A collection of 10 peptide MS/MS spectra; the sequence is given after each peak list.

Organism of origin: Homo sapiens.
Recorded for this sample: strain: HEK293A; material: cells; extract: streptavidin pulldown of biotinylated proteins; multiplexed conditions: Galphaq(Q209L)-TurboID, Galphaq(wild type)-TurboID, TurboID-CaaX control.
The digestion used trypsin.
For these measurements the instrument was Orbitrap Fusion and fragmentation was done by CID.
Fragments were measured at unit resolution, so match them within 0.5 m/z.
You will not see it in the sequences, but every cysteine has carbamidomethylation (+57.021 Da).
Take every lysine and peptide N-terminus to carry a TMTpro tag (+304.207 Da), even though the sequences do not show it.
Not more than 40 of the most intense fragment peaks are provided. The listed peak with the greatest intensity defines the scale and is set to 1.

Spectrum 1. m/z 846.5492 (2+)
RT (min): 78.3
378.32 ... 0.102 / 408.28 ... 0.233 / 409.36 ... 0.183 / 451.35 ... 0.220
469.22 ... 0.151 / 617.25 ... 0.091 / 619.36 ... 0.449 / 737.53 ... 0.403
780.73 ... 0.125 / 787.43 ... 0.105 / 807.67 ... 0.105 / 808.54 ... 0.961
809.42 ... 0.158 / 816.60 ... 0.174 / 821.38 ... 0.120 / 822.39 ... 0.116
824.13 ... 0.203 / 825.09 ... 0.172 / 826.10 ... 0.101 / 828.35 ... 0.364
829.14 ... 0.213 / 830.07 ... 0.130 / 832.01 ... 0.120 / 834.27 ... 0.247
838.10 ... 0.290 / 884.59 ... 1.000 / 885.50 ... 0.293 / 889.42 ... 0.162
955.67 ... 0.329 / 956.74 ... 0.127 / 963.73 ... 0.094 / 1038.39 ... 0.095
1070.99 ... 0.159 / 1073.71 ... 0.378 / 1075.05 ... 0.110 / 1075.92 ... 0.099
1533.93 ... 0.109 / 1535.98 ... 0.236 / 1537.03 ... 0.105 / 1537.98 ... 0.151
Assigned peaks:
451.35: y1
619.36: y3
787.43: y5
884.59: y6
955.67: y7
737.53: b1
808.54: b2
1073.71: b5
809.42: b2 iso1
885.50: y6 iso1
956.74: y7 iso1
Best candidate: KAPPAPAK (confidence 98%)

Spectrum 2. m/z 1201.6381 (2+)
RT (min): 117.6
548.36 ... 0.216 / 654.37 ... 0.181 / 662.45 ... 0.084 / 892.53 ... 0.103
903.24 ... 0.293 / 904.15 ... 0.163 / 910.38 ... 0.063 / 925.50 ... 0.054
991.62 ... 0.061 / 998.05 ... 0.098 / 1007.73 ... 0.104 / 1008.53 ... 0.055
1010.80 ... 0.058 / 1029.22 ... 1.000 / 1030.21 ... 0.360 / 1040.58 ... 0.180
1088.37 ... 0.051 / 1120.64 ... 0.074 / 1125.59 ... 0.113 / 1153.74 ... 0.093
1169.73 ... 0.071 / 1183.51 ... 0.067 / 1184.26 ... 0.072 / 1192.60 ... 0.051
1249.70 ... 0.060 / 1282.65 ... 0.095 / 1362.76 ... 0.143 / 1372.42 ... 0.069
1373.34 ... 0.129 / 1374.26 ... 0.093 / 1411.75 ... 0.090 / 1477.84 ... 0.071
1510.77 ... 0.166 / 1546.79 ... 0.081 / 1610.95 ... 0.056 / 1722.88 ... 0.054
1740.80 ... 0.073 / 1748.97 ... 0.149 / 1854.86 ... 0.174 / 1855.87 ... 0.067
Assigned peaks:
548.36: y2
662.45: y3
892.53: y5
991.62: y6
1120.64: y7
1249.70: y8
1362.76: y9
1477.84: y10
1748.97: y13
654.37: b3
925.50: b6
1040.58: b7
1153.74: b8
1282.65: b9
1411.75: b10
1510.77: b11
1740.80: b13
1854.86: b14
1722.88: b13-H2O
1125.59: a8
1192.60: p-H2O^2
1855.87: b14 iso1
Best candidate: YADGTIDIEEVTENPK (confidence 99%)

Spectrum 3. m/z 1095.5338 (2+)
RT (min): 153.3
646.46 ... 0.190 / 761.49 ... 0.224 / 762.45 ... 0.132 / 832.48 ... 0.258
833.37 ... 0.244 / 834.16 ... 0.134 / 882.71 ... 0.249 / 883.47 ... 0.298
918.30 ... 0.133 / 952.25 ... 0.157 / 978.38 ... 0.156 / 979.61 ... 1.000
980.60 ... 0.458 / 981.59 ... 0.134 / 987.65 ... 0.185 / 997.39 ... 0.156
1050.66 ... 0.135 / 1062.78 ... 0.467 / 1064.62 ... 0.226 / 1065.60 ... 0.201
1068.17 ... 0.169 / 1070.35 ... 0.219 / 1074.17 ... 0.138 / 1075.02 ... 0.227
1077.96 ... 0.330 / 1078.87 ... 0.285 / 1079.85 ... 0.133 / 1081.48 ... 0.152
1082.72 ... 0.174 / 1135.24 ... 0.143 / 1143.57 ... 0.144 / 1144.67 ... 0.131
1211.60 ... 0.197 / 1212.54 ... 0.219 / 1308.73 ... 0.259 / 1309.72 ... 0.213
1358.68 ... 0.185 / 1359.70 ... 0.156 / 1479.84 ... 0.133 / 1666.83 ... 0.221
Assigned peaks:
1211.60: y10
1358.68: y11
646.46: b3
761.49: b4
832.48: b5
979.61: b6
1308.73: b9
1479.84: b11
1081.48: y9-NH3
1064.62: a7
762.45: b4 iso1
980.60: b6 iso1
1309.72: b9 iso1
1359.70: y11 iso1
Best candidate: EVIDAFISENGWVEDY (confidence 90%)

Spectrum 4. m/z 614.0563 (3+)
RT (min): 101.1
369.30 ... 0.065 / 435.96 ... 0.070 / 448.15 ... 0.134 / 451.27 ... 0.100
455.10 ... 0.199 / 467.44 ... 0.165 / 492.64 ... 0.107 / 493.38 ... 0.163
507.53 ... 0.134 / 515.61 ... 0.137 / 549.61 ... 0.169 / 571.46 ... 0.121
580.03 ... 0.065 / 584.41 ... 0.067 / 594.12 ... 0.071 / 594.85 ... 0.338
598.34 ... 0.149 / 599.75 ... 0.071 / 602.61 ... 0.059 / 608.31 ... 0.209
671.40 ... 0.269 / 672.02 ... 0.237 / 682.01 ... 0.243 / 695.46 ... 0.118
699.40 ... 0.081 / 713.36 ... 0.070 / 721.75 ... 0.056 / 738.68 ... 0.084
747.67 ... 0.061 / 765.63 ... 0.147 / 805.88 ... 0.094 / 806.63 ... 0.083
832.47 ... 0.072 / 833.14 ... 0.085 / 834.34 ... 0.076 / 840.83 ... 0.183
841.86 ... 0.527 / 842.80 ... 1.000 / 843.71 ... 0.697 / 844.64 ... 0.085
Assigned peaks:
451.27: y1
598.34: y2
699.40: y3
369.30: b1^2
507.53: b3^2
571.46: b4^2
695.46: b6^2
832.47: b2-H2O
608.31: p-H2O^3
Best candidate: KLYQTFK (confidence 98%)

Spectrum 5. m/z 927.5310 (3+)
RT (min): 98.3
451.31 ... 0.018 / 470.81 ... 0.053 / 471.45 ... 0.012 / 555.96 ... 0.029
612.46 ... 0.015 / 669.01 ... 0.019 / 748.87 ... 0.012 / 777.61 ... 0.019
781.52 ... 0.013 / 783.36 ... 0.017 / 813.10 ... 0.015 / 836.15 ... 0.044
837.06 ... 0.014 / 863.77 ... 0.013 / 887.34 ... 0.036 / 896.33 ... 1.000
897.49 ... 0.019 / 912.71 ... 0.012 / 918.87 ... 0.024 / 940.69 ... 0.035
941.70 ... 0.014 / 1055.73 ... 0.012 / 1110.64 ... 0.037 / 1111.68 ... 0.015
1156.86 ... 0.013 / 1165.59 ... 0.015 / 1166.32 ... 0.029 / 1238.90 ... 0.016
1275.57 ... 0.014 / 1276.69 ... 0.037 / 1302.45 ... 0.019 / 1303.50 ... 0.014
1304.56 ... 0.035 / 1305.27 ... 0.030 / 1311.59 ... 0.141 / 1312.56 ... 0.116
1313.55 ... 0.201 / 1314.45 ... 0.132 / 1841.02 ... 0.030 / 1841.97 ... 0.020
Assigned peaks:
940.69: y3
470.81: y3^2
836.15: y10^2
1110.64: b4
555.96: b4^2
1841.02: b11
941.70: y3 iso1
1111.68: b4 iso1
1841.97: b11 iso1
Best candidate: EKEDLLCGATDGKK (confidence 90%)

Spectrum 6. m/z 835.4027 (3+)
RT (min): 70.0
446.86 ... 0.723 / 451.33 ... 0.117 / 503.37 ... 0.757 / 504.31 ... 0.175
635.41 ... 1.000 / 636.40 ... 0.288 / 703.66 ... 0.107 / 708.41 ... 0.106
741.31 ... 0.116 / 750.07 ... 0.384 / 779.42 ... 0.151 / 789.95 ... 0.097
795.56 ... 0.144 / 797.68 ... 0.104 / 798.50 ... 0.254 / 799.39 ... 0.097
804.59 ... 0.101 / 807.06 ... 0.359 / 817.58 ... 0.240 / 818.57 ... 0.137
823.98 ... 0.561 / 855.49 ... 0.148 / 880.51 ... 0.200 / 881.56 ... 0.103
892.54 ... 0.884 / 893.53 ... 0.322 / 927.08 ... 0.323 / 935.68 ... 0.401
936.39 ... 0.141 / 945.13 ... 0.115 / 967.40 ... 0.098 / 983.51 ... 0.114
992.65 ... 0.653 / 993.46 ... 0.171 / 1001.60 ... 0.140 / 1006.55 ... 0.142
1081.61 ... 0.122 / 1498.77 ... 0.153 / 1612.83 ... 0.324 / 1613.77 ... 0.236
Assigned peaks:
451.33: y1
635.41: y3
795.56: y4
892.54: y5
446.86: y5^2
1006.55: y6
708.41: b4
779.42: b5
880.51: b6
967.40: b7
1081.61: b8
1498.77: b11
750.07: b11^2
1612.83: b12
807.06: b12^2
855.49: b13^2
935.68: b14^2
636.40: y3 iso1
881.56: b6 iso1
893.53: y5 iso1
1613.77: b12 iso1
Best candidate: TTSNATSNCQENPCPSK (confidence 99%)

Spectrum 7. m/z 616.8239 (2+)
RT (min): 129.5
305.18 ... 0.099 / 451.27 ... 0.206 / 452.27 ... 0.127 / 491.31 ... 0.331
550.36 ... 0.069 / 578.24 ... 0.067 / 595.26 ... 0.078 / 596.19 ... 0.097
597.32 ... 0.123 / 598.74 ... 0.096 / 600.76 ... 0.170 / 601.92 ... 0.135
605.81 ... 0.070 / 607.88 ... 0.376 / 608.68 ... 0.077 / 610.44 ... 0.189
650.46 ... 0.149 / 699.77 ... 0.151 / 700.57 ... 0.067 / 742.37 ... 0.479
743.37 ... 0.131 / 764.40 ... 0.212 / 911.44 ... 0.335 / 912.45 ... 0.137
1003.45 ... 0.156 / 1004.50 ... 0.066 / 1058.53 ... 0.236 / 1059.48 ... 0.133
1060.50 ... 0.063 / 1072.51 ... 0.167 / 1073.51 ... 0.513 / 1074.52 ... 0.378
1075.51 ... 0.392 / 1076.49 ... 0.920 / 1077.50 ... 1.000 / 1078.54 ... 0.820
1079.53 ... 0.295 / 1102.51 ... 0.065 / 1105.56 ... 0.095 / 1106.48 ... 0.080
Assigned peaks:
742.37: y5
491.31: b2
578.24: b3
764.40: b4
911.44: b5
1058.53: b6
305.18: y2-NH3
451.27: y3-H2O
550.36: a3
607.88: p-H2O^2
743.37: y5 iso1
912.45: b5 iso1
1059.48: b6 iso1
Best candidate: GESWFFR (confidence 99%)

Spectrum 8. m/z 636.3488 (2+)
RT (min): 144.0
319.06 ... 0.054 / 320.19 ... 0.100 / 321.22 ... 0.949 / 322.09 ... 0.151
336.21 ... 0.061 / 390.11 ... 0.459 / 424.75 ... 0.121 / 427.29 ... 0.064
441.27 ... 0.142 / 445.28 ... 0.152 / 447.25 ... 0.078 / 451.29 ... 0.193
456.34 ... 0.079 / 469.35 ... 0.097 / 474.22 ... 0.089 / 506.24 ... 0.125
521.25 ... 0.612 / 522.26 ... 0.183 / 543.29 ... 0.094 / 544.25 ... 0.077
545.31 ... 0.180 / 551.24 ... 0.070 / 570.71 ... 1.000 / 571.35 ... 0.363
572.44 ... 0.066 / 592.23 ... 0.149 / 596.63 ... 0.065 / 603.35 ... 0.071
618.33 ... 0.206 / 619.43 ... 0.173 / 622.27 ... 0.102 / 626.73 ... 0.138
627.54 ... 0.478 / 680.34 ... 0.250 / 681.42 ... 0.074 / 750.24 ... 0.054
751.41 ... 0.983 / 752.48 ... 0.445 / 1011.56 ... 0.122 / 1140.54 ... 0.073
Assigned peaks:
521.25: y4
592.23: y5
551.24: b2
680.34: b3
751.41: b4
1011.56: b6
1140.54: b7
627.54: p-H2O^2
522.26: y4 iso1
681.42: b3 iso1
752.48: b4 iso1
Best candidate: FVEAPYEI (confidence 99%)

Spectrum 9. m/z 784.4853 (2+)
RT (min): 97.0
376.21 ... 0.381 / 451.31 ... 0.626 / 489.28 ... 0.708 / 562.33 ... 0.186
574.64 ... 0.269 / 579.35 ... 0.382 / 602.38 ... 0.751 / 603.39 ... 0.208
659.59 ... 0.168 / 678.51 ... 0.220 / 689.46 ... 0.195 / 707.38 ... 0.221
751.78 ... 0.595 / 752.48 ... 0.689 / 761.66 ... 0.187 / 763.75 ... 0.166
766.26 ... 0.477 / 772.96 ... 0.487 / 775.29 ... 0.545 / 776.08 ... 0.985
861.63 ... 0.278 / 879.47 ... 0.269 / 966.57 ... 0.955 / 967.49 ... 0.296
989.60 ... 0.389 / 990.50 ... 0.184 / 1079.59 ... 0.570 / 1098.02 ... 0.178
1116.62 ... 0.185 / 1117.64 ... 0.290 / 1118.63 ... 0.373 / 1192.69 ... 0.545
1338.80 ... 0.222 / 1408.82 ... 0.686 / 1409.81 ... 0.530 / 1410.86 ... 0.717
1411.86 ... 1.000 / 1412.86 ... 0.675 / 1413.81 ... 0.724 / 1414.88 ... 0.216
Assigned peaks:
451.31: y1
579.35: y2
678.51: y3
879.47: y5
966.57: y6
1079.59: y7
1192.69: y8
376.21: b1
489.28: b2
602.38: b3
689.46: b4
989.60: b7
1117.64: b8
562.33: y2-NH3
775.29: p-H2O^2
603.39: b3 iso1
967.49: y6 iso1
990.50: b7 iso1
Best candidate: ALISSNVQK (confidence 99%)

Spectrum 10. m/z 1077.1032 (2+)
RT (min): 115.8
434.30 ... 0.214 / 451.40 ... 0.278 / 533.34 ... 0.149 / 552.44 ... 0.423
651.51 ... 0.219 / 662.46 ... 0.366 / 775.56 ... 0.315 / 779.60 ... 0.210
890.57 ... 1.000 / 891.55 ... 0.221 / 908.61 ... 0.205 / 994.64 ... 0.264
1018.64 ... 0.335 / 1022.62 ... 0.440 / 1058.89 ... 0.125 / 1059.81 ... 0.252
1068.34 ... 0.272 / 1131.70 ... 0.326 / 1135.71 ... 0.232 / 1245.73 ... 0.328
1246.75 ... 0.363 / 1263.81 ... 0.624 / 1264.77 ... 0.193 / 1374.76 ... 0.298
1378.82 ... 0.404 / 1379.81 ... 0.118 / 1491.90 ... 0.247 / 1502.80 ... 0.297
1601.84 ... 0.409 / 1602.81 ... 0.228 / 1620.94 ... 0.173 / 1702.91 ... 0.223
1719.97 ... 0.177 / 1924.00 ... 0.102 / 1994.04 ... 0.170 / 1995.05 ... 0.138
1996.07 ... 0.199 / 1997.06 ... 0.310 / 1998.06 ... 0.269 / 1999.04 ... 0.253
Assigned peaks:
451.40: y1
552.44: y2
651.51: y3
779.60: y4
908.61: y5
1022.62: y6
1135.71: y7
1263.81: y8
1378.82: y9
1491.90: y10
1620.94: y11
1719.97: y12
434.30: b1
533.34: b2
662.46: b3
775.56: b4
890.57: b5
1018.64: b6
1131.70: b7
1245.73: b8
1374.76: b9
1502.80: b10
1601.84: b11
1702.91: b12
1246.75: y8-NH3
1068.34: p-H2O^2
1264.77: y8 iso1
1379.81: y9 iso1
1602.81: b11 iso1
Best candidate: EVEIDQLNEQVTK (confidence 99%)